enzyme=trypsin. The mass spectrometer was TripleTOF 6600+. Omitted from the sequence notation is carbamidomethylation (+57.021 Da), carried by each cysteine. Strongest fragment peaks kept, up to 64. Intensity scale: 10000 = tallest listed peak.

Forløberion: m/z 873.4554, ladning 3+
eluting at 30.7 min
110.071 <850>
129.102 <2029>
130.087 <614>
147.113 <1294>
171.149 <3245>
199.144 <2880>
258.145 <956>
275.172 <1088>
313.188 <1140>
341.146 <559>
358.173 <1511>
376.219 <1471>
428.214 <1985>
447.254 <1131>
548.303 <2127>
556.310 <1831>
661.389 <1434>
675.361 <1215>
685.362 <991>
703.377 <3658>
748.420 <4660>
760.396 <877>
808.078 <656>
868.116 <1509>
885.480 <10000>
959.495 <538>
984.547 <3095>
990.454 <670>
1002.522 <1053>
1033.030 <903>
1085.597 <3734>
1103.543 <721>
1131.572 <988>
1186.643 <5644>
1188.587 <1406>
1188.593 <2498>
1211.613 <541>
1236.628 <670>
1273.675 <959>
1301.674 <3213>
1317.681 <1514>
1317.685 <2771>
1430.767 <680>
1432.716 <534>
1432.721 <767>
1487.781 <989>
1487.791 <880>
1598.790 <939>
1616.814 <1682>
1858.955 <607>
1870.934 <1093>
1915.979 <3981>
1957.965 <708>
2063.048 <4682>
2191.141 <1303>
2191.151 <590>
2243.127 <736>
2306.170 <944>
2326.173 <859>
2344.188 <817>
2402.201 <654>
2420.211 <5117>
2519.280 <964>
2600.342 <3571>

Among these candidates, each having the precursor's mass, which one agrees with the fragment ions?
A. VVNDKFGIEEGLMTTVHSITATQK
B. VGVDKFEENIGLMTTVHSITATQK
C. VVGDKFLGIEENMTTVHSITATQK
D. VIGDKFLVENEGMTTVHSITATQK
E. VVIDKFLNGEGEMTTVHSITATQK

A: VVNDKFGIEEGLMTTVHSITATQK. Matching the b and y ions to the spectrum gives 37 for A, 24 for B, 22 for C, 20 for D and 22 for E.

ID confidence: almost certain
Fragment matches: imm. H (110.071) | y1-H2O+ (129.102) | y1-NH3+ (130.087) | y1+ (147.113) | a2+ (171.149) | b2+ (199.144) | y2-NH3+ (258.145) | y2+ (275.172) | b3+ (313.188) | internal-NDK (358.173) | y3+ (376.219) | b4+ (428.214) | y4+ (447.254) | y5+ (548.303) | b5+ (556.310) | y6+ (661.389) | b6-H2O+ (685.362) | b6+ (703.377) | y7+ (748.420) | b7+ (760.396) | y8+ (885.480) | y9+ (984.547) | b9+ (1002.522) | y10+ (1085.597) | b10+ (1131.572) | y11+ (1186.643) | b11+ (1188.587) | b23++ (1236.628) | a12+ (1273.675) | b12+ (1301.674) | y12+ (1317.685) | y13+ (1430.767) | b13+ (1432.716) | y14+ (1487.791) | y17+ (1858.955) | b17+ (1870.934) | y18+ (1915.979) | b18+ (1957.965) | y19+ (2063.048) | y20+ (2191.141) | b21+ (2243.127) | y21+ (2306.170) | b22-H2O+ (2326.173) | b22+ (2344.188) | y22-H2O+ (2402.201) | y22+ (2420.211) | y23+ (2519.280)